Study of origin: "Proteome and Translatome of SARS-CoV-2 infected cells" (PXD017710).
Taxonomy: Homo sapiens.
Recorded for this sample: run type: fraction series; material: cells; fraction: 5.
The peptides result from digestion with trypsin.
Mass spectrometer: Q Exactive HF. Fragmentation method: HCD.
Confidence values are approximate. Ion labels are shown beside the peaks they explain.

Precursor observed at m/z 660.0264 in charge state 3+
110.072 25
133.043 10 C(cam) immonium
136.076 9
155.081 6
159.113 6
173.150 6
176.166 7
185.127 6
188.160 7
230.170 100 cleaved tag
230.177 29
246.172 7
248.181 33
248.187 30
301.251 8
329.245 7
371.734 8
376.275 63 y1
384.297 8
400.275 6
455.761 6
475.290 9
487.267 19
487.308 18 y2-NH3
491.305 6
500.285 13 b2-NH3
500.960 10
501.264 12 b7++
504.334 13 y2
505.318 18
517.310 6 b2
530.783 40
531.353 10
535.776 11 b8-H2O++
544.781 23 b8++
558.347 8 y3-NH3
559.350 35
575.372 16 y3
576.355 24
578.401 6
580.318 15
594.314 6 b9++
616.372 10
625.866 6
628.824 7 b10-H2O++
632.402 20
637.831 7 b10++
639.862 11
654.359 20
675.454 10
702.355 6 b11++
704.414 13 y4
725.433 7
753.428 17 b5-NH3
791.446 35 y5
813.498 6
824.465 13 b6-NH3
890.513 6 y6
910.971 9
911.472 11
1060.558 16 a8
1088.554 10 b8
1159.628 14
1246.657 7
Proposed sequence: [+229.1629]-MRPGVAC[+57.0215]SVSQ[+0.9840]AQK[+229.1629] (prob. 0.95)
Mods: a TMT 6/10/11-plex tag on the N-terminus, carbamidomethylation on C7, deamidation on Q11 and a TMT 6/10/11-plex tag on K14 | Elemental formula: C77[13C]8H146N22[15N]2O25S2 | Error: +1.6 ppm | Backbone bonds with an ion: 8 of 13 | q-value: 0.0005 | Organism: Homo sapiens | Measured neutral mass: 1977.057 Da | Order not fixed by the main ion series: M1-R2, P3-C7